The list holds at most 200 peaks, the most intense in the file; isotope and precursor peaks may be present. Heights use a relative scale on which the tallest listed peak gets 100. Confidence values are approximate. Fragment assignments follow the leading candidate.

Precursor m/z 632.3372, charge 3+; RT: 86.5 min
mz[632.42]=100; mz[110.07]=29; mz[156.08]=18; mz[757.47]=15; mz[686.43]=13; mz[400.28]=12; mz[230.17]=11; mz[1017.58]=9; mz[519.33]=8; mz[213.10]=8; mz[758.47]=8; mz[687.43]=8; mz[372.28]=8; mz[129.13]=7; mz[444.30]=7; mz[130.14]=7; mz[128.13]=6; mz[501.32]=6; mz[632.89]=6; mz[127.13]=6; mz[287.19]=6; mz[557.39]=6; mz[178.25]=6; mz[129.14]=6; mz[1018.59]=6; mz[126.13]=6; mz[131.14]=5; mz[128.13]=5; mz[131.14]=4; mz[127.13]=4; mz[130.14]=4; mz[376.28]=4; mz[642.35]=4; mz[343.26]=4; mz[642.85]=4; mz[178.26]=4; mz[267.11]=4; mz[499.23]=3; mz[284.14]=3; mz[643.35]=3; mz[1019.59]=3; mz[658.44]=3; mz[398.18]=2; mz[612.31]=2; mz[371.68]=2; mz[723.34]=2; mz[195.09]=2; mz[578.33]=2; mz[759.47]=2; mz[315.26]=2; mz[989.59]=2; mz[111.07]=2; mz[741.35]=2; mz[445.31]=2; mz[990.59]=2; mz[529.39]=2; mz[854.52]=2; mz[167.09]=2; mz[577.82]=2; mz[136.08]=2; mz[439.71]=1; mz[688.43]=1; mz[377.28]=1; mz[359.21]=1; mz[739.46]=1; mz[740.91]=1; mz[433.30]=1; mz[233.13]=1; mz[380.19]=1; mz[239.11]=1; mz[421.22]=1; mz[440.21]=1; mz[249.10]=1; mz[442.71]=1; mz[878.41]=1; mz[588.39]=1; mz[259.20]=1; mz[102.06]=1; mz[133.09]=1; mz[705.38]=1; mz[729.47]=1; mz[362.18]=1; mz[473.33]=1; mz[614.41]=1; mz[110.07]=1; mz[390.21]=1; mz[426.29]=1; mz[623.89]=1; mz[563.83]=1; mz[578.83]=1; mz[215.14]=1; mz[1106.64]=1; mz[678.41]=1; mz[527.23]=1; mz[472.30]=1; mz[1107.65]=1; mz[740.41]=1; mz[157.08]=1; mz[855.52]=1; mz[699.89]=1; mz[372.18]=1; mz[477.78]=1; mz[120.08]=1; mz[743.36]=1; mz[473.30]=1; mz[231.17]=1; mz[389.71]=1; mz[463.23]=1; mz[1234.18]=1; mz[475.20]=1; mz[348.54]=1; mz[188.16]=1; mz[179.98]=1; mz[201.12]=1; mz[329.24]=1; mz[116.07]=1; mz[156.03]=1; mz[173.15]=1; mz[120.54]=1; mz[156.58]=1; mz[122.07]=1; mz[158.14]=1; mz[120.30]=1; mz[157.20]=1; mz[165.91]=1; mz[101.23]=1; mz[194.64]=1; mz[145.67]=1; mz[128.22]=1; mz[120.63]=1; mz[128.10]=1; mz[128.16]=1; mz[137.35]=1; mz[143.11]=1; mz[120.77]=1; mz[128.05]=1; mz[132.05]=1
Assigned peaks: imm E (102.06); imm H (110.07); imm H isotope (111.07); tag reporter (126.13); tag reporter (127.13); tag reporter (127.13); tag reporter (128.13); tag reporter (128.13); tag reporter (129.13); tag reporter (129.14); tag reporter (130.14); tag reporter (130.14); tag reporter (131.14); tag reporter (131.14); imm Y (136.08); y1 (156.08); y1 isotope (157.08); y2-18 (195.09); y2 (213.10); int(TI) (215.14); tag ion (230.17); tag ion isotope (231.17); int(HE-28) (239.11); int(HE-18) (249.10); int(HE) (267.11); y3 (284.14); a1 (315.26); b1 (343.26); int(HEL-18) (362.18); int(HEL) (380.19); y4 (398.18); b2-18 (426.29); y8^2+ (439.71); y8^2+ isotope (440.21); b2 (444.30); b2 isotope (445.31); y5 (499.23); int(PYHE) (527.23); a3 (529.39); b3 (557.39); b8^2+ (577.82); y6 (612.31); b9^2+ (642.35); b9^2+ isotope (642.85); b9^2+ 2nd isotope (643.35); a4 (658.44); b4 (686.43); b4 isotope (687.43); b4 2nd isotope (688.43); y7-18 (723.34); a5 (729.47); b5-18 (739.46); b11-18^2+ (740.41); b11-18^2+ isotope (740.91); y7 (741.35); b5 (757.47); b5 isotope (758.47); b5 2nd isotope (759.47); b6 (854.52); b6 isotope (855.52); y8 (878.41); a7 (989.59); a7 isotope (990.59); b7 (1017.58); b7 isotope (1018.59); b7 2nd isotope (1019.59)
Best candidate: (tmt)-ITIEAPYHELTNAGH
Estimated probability: 0.99
Modified residues: a TMT 6/10/11-plex tag on the N-terminus
Explained intensity: 57%
Backbone bonds with an ion: 14 of 14
Termini: one end was not made by the enzyme
Order not fixed by the main ion series: none

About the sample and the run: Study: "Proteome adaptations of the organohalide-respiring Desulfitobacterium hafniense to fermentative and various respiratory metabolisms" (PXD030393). The origin of the sample is Desulfitobacterium hafniense DCB-2. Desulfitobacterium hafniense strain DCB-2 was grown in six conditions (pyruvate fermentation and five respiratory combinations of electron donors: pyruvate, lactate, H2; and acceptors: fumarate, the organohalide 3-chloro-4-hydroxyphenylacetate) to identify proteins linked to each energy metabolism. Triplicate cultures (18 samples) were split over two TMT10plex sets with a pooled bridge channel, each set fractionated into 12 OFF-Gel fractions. Conditions of this sample: strain: DCB-2; material: cells; extract: OFF-Gel peptide fraction; fraction: 04. Peptides were produced with trypsin as the protease. Data were collected with HCD fragmentation on Orbitrap Fusion Lumos.